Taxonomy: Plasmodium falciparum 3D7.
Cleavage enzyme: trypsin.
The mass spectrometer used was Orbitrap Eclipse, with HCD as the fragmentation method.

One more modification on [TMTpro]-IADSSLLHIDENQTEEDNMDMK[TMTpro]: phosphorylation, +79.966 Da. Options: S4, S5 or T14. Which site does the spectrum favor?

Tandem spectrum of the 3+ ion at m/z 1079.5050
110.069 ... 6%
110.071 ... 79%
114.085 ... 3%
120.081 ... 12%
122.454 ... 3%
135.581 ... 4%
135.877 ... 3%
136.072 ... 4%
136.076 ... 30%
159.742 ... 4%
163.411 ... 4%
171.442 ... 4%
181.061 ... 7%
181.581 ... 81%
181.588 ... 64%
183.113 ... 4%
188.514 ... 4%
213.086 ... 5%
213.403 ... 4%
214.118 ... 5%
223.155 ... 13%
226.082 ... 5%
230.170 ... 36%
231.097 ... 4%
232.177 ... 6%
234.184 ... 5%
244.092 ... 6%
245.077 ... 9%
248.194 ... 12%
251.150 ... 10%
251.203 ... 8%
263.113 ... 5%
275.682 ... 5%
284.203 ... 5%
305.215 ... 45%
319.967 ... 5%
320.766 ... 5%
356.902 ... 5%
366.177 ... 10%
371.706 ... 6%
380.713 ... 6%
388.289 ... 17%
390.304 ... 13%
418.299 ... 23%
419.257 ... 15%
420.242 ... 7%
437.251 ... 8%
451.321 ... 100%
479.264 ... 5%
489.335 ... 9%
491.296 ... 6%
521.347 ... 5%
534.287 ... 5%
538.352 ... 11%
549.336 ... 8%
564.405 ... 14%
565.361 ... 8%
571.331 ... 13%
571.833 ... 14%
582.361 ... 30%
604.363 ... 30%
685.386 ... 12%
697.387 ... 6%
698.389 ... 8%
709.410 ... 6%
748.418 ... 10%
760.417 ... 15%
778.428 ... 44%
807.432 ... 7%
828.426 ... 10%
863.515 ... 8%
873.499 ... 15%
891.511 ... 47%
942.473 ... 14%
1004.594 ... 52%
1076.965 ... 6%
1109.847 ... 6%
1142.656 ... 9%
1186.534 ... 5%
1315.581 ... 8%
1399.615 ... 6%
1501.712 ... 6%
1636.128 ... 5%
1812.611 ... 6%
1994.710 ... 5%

Placement on T14 fits b5 at 778.428, b6 at 891.511 and b7 at 1004.594; placement on S5 does not. There is a fit between b5 at 778.428, b6 at 891.511 and b7 at 1004.594 and T14, and none between b5 at 778.428, b6 at 891.511 and b7 at 1004.594 and S4. Site: T14. Peptide: [TMTpro]-IADSSLLHIDENQT[Phospho]EEDNMDMK[TMTpro].

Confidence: 99%
Labelled peaks: imm. H 110.071, internal LH-CO 223.155, internal EN-H2O 226.082, internal EN 244.092, internal DE 245.077, internal LH 251.150, intact tag 305.215, internal HID 366.177, a1 390.304, b1 418.299, y1 451.321, internal LHID 479.264, b2 489.335, b8 2+ 571.331, b8 2+ 13C 571.833, y2 582.361, b3 604.363, b10 2+ 685.386, y3 697.387, b5-H2O 760.417, b5 778.428, y4 828.426, a6 863.515, b6-H2O 873.499, b6 891.511, y5 942.473, b7 1004.594, y7 1186.534, y8 1315.581